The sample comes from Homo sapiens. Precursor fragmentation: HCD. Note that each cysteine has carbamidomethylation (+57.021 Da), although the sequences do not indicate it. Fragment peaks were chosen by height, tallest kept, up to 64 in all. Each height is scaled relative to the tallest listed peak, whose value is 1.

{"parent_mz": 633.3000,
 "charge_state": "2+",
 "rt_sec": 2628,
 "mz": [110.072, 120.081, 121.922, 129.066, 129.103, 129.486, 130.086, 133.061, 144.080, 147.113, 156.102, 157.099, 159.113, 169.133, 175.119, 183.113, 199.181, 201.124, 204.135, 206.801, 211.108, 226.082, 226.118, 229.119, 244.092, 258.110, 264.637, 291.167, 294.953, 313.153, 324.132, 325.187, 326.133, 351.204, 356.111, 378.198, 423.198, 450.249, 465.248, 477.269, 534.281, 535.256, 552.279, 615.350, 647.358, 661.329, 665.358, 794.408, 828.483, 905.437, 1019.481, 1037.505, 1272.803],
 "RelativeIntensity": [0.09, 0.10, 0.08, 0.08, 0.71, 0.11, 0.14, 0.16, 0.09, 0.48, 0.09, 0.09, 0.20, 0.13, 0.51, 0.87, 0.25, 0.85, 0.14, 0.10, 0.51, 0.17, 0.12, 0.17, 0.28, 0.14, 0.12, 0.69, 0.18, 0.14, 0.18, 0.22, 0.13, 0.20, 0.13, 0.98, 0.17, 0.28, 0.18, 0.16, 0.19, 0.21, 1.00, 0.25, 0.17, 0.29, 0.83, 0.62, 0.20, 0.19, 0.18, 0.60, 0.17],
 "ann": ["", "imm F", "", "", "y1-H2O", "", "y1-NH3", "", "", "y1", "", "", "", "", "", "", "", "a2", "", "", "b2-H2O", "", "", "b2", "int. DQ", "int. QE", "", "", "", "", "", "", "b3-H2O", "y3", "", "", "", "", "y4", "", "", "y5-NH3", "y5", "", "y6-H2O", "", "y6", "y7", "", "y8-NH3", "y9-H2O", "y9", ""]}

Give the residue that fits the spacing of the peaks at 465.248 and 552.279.
The separation is 87.031, consistent with serine (S) at residue mass 87.032.

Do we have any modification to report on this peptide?
No modifications to list.

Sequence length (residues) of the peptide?
Number of residues: 11.

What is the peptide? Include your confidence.
EVDQELSNGFK (prob. 90%)

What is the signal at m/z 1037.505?
Identity of m/z 1037.505: y9 - the last 9 residues (DQELSNGFK), charge 1+.

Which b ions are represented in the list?
b2.